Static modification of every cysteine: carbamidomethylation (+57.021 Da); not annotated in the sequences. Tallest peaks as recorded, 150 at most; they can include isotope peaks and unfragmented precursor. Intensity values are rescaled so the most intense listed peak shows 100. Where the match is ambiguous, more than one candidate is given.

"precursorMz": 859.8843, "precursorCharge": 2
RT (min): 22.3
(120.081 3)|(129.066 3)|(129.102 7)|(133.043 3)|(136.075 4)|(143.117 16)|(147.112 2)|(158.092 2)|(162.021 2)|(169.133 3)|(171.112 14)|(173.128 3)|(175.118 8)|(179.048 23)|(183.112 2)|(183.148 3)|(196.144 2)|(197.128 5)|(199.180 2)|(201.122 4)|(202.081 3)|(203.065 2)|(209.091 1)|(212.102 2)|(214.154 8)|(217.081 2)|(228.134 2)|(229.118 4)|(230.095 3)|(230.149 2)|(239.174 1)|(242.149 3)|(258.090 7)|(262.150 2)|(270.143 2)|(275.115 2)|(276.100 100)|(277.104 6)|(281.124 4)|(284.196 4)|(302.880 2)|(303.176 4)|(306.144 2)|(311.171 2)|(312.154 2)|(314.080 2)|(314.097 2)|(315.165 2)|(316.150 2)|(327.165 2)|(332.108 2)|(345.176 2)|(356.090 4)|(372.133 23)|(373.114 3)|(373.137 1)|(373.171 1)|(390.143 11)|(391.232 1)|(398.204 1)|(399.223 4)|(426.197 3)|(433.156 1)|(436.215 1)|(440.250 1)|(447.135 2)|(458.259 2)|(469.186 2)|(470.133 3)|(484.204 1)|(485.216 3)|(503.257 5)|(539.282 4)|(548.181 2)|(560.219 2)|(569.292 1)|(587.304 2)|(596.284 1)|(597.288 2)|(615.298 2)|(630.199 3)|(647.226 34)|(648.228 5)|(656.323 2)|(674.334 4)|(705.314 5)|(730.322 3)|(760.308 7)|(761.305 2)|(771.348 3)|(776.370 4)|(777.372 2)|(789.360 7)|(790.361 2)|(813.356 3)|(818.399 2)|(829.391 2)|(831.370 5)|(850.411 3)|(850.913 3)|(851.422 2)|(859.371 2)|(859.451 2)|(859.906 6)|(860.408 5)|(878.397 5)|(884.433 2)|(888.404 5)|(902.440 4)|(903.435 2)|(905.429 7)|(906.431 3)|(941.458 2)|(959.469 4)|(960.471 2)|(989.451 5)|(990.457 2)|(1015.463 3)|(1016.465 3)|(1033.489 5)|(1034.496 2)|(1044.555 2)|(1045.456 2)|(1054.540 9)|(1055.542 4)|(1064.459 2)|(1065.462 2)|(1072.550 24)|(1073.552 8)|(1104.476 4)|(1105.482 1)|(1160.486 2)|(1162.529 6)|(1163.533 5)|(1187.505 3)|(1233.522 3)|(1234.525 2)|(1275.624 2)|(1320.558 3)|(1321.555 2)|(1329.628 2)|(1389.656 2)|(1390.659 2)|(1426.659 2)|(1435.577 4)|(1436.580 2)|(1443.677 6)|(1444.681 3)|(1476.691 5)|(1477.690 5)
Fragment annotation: 133.043 immonium C(cam), 143.117 a2, 171.112 b2, 179.048 y1, 203.065 int DS, 212.102 int NP, 217.081 int ES, 258.090 y2-H2O, 276.100 y2, 277.104 y2 M+1, 284.196 b3, 314.097 int SED-H2O, 332.108 int SED, 372.133 y3-H2O, 373.114 y3-NH3, 373.137 y3-H2O M+1, 390.143 y3, 469.186 int PCNP, 485.216 int LPCN, 630.199 y5-NH3, 647.226 y5, 648.228 y5 M+1, 760.308 y6, 761.305 y6 M+1, 813.356 b8-H2O, 831.370 b8, 888.404 y7, 941.458 b9-H2O, 959.469 b9, 960.471 b9 M+1, 1044.555 a10, 1054.540 b10-H2O, 1055.542 b10-H2O M+1, 1072.550 b10, 1073.552 b10 M+1, 1329.628 b12, 1426.659 b13-NH3, 1435.577 y12, 1436.580 y12 M+1, 1443.677 b13, 1444.681 b13 M+1
Proposed peptide: GLLESEDSKLPCNPC [0.95]
Molecular formula: C70H115N19O27S2 | Mass error: -6.4 ppm | Explained intensity: 54% | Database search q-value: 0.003 | Specificity: one end was not made by the enzyme

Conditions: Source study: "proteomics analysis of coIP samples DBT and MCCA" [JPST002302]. Sample from Mus musculus. Experimental condition: genotype: wild type; treatment: anti-MCCA antibody pull-down. Cleaved with trypsin. Fragment spectra were generated by HCD and measured on Q Exactive.